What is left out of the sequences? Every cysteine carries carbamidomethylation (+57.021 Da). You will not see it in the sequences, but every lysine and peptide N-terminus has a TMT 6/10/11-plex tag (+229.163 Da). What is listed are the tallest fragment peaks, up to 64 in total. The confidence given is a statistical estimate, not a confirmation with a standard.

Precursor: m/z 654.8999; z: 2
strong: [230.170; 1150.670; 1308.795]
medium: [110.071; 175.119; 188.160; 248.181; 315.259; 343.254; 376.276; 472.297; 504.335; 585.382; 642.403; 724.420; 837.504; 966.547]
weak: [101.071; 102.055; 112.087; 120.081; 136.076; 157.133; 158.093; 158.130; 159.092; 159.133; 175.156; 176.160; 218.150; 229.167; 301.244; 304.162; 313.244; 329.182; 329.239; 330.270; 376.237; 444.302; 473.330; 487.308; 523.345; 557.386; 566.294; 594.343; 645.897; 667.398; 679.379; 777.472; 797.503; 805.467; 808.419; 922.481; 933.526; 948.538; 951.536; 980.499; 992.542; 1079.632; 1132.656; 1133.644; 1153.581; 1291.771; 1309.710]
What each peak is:
376.276: y1 +K
504.335: y2 +Q
667.398: y3 +Y
724.420: y4 +G
837.504: y5 +I
966.547: y6 +E
343.254: b1 +L
472.297: b2 +E
585.382: b3 +I
642.403: b4 +G
805.467: b5 +Y
933.526: b6 +Q
487.308: y2-NH3
948.538: y6-H2O
315.259: a1
444.302: a2
557.386: a3
777.472: a5
645.897: precursor-H2O++
1308.795: precursor
101.071: Q immonium
102.055: E immonium
136.076: Y immonium
230.170: whole tag
Ranking:
- LEIGYQK (prob. 0.99)
Mods: only the fixed ones
Elemental formula: C55[13C]8H103N11[15N]2O16
Calculated mass: 1307.7855 Da
Precursor mass error: -0.2 ppm
Explained intensity: 65%
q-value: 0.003
Protein match: Alpha-2-macroglobulin-like protein 1 (A2ML1, A8K2U0)
Residues: 1006-1012
Organism: Homo sapiens
Termini: one end was not made by the enzyme
Order not fixed by the main ion series: none

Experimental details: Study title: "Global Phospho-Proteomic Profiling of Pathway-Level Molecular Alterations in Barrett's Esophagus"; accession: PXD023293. Sample from Homo sapiens. Proteolysis was carried out with trypsin. These spectra were measured on Q Exactive HF-X. Fragment m/z values are singly charged equivalents where a charge could be assigned, and as recorded otherwise.